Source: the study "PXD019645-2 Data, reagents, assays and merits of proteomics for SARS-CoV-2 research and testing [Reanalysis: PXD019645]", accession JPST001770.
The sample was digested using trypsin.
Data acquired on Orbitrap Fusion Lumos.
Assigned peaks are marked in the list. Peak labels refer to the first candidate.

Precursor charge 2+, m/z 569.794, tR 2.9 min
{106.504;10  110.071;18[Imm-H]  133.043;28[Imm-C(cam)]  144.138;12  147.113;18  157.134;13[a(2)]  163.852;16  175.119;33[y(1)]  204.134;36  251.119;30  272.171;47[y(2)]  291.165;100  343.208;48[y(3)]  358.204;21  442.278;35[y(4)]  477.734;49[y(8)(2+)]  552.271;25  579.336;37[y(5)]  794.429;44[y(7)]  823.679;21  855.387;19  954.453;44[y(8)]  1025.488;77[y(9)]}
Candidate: IAC(+57.02)NTHVAPR (99%)
Modifications: carbamidomethylation on C3
Calculated mass: 1137.5713 Da
Share of listed intensity explained: 61%
Bond coverage: 8 of 9
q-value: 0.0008
Measured neutral mass: 1137.573 Da